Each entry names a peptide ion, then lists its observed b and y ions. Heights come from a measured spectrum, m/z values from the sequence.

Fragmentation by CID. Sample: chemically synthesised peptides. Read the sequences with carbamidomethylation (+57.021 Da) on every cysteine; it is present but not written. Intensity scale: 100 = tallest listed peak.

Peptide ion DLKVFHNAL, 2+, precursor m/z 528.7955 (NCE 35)
203.139 -> I=2 y2+
229.118 -> I=4 b2+
301.158 -> I=1 y5++
302.179 -> I=1 b5++
317.182 -> I=4 y3+
357.213 -> I=4 b3+
370.708 -> I=4 b6++
414.740 -> I=15 y7++
427.730 -> I=37 b7++
454.241 -> I=43 y4+
456.282 -> I=8 b4+
463.248 -> I=100 b8++
471.282 -> I=68 y8++
601.309 -> I=12 y5+
603.350 -> I=6 b5+
700.378 -> I=13 y6+
740.409 -> I=13 b6+
828.473 -> I=6 y7+
854.452 -> I=2 b7+
925.489 -> I=7 b8+
941.557 -> I=1 y8+

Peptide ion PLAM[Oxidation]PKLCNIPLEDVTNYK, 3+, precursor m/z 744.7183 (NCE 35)
211.144 -> I=1 b2+
263.137 -> I=1 y4++
282.181 -> I=3 b3+
310.176 -> I=1 y2+
327.686 -> I=1 b6++
370.185 -> I=1 y6++
384.228 -> I=1 b7++
424.219 -> I=2 y3+
429.217 -> I=20 b4+
434.706 -> I=1 y7++
464.243 -> I=1 b8++
491.248 -> I=1 y8++
521.265 -> I=6 b9++
525.267 -> I=4 y4+
526.269 -> I=2 b5+
539.774 -> I=30 y9++
577.807 -> I=39 b10++
596.316 -> I=5 y10++
624.335 -> I=5 y5+
626.333 -> I=5 b11++
653.338 -> I=1 y11++
654.364 -> I=4 b6+
682.875 -> I=5 b12++
733.353 -> I=6 y12++
739.362 -> I=2 y6+
747.396 -> I=1 b13++
767.448 -> I=2 b7+
789.895 -> I=1 y13++
804.910 -> I=6 b14++
853.943 -> I=1 y14++
854.444 -> I=3 b15++
868.405 -> I=13 y7+
902.469 -> I=12 y15++
904.968 -> I=2 b16++
927.479 -> I=3 b8+
961.989 -> I=3 b17++
975.987 -> I=5 y16++
981.489 -> I=7 y8+
1011.505 -> I=25 y17++
1041.522 -> I=4 b9+
1043.521 -> I=3 b18++
1068.047 -> I=2 y18++
1078.542 -> I=100 y9+
1154.606 -> I=19 b10+
1191.626 -> I=1 y10+
1305.668 -> I=1 y11+
1364.743 -> I=1 b12+
1465.699 -> I=1 y12+
1493.786 -> I=1 b13+
1578.783 -> I=1 y13+

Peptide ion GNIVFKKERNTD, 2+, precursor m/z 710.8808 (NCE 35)
235.092 -> I=5 y2+
285.156 -> I=17 b3+
330.197 -> I=2 b6++
384.224 -> I=21 b4+
445.738 -> I=6 y7++
505.237 -> I=20 y4+
519.272 -> I=13 y8++
531.293 -> I=8 b5+
536.817 -> I=18 b9++
568.807 -> I=37 y9++
593.838 -> I=3 b10++
625.349 -> I=17 y10++
634.279 -> I=44 y5+
644.362 -> I=100 b11++
682.370 -> I=18 y11++
762.374 -> I=57 y6+
787.482 -> I=2 b7+
890.469 -> I=31 y7+
916.525 -> I=8 b8+
1037.537 -> I=39 y8+
1072.626 -> I=4 b9+
1136.606 -> I=10 y9+

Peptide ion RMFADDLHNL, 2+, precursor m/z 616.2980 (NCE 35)
246.145 -> I=6 y2+
288.149 -> I=1 b2+
306.161 -> I=1 y5++
311.144 -> I=1 b5++
363.674 -> I=1 y6++
368.658 -> I=1 b6++
383.204 -> I=17 y3+
399.193 -> I=1 y7++
425.200 -> I=1 b7++
435.217 -> I=2 b3+
493.729 -> I=83 b8++
496.288 -> I=38 y4+
506.254 -> I=3 b4+
538.247 -> I=1 y9++
550.751 -> I=100 b9++
611.315 -> I=1 y5+
621.281 -> I=15 b5+
726.342 -> I=2 y6+
736.308 -> I=92 b6+
797.379 -> I=1 y7+
849.392 -> I=65 b7+
944.447 -> I=1 y8+
986.451 -> I=20 b8+
1075.488 -> I=1 y9+
1100.494 -> I=1 b9+

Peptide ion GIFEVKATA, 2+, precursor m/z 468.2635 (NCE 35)
171.113 -> I=11 b2+
191.103 -> I=4 y2+
245.155 -> I=1 y5++
262.140 -> I=3 y3+
309.676 -> I=1 y6++
318.181 -> I=10 b3+
373.216 -> I=1 b7++
383.211 -> I=100 y7++
390.235 -> I=18 y4+
423.740 -> I=27 b8++
439.753 -> I=1 y8++
447.224 -> I=14 b4+
489.303 -> I=22 y5+
546.292 -> I=15 b5+
618.346 -> I=22 y6+
674.387 -> I=4 b6+
745.424 -> I=10 b7+
765.414 -> I=51 y7+
846.472 -> I=17 b8+
878.498 -> I=1 y8+

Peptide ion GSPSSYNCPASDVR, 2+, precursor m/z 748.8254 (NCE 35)
242.114 -> I=1 b3+
274.187 -> I=7 y2+
329.146 -> I=1 b4+
389.214 -> I=14 y3+
416.178 -> I=1 b5+
459.709 -> I=1 y8++
476.246 -> I=3 y4+
541.240 -> I=1 y9++
547.283 -> I=1 y5+
579.241 -> I=2 b6+
584.756 -> I=1 y10++
628.272 -> I=1 y11++
644.336 -> I=16 y6+
676.799 -> I=100 y12++
693.284 -> I=1 b7+
720.315 -> I=1 y13++
804.367 -> I=9 y7+
853.315 -> I=4 b8+
918.410 -> I=11 y8+
950.367 -> I=1 b9+
1021.404 -> I=2 b10+
1081.473 -> I=7 y9+
1108.436 -> I=1 b11+
1168.505 -> I=4 y10+
1223.463 -> I=5 b12+
1255.537 -> I=2 y11+
1322.532 -> I=1 b13+
1352.590 -> I=1 y12+